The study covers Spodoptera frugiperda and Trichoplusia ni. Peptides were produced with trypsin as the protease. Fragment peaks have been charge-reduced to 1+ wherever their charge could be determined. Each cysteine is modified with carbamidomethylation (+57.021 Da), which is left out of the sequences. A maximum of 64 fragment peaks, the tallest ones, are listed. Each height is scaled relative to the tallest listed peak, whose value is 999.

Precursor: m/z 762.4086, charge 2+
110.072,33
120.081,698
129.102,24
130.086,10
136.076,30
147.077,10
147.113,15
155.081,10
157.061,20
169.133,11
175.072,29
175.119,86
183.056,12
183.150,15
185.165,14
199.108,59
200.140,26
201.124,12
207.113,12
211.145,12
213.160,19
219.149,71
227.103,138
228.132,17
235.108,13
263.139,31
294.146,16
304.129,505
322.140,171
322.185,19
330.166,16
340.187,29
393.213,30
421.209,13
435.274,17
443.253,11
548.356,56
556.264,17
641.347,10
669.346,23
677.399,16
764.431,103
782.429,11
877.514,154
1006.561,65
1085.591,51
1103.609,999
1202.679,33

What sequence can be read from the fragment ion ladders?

The precursor sits at m/z 762.4086 with charge 2+, so the neutral mass is 1522.803 Da.

The y series goes from the C-terminus, and its starting value is water plus a proton (19.018):
y1 175.119: +156.101 = R
y2 322.185: +147.066 = F
y3 435.274: +113.089 = L/I
y4 548.356: +113.082 = L/I
y5 677.399: +129.043 = E
y6 764.431: +87.032 = S
y7 877.514: +113.083 = L/I
y8 1006.561: +129.047 = E
y9 1103.609: +97.048 = P
y10 1202.679: +99.070 = V
From the final y ion to the whole peptide (MH+): 321.13 = a stretch of undetermined residues

Stepping through the b ions from the N-terminus, beginning from a proton (1.007):
b2 175.072: +174.065 = tentatively S + S
b3 322.140: +147.068 = F
b4 421.209: +99.069 = V

Result: <174.065>FVPELSELLFR, incomplete where a mass is shown. Each L may be isoleucine.

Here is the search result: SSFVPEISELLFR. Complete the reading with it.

174.065 Da is SS, whose residues add up to 174.064.
The peptide's calculated mass is 1522.803 Da.

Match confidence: firm, 99%
Annotated peaks: 120.081 is Imm-F, 147.077 is a2, 157.061 is b2-H2O, 175.072 is b2, 175.119 is y1, 199.108 is internal-PE-CO, 201.124 is internal-IS, 207.113 is internal-SF-CO, 227.103 is internal-PE, 235.108 is internal-SF, 294.146 is a3, 304.129 is b3-H2O, 322.140 is b3, 322.185 is y2, 330.166 is internal-EIS, 340.187 is internal-PEI, 393.213 is a4, 421.209 is b4, 435.274 is y3, 443.253 is internal-ISEL, 548.356 is y4, 556.264 is internal-PEISE, 669.346 is internal-PEISEL, 677.399 is y5, 764.431 is y6, 877.514 is y7, 1006.561 is y8, 1085.591 is y9-H2O, 1103.609 is y9, 1202.679 is y10